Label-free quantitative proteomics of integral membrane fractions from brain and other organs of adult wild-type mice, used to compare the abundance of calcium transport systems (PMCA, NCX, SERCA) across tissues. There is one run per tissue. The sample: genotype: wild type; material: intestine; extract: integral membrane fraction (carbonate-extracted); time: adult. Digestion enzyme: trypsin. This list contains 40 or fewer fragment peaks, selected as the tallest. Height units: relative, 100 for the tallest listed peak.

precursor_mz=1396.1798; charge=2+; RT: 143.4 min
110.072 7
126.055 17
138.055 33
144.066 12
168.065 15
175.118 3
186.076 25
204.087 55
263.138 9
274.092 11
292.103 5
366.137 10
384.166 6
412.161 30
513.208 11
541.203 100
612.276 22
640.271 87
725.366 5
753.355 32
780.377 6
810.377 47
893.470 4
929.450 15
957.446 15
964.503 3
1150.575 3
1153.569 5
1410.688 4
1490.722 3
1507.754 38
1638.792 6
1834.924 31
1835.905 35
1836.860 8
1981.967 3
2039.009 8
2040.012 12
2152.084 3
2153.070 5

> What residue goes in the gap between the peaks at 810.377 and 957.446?
That is a gap of 147.069, so it matches phenylalanine (F) (residue mass 147.068).

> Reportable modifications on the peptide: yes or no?
Yes, namely cyclisation to pyroglutamate on the N-terminus and carbamidomethylation on C22.

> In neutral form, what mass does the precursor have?
2790.345 Da; that is (m/z − 1.00728) times 2.

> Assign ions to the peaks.
175.12 y1 +R, 780.38 y6, 893.47 y7 +L, 964.50 y8 +A, 1150.58 y9 +W, 1410.69 y11 +PY, 1507.75 y12 +P, 1638.79 y13 +M, 1834.92 y15 +PV, 1981.97 y16 +F, 2039.01 y17 +G, 2152.08 y18 +I, 412.16 b3 +(pyro)-QYH, 541.20 b4 +E, 640.27 b5 +V, 753.36 b6 +I, 810.38 b7 +G, 957.45 b8 +F, 1153.57 b10 +PV, 1490.72 y12-NH3, 384.17 a3, 513.21 a4, 612.28 a5, 725.37 a6, 929.45 a8, 110.07 imm(H), 2040.01 y17 isotope, 2153.07 y18 isotope

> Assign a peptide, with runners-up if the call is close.
1) (pyro)-QYHEVIGFPVMPPYWALGFQLC(cam)R [high, 99%]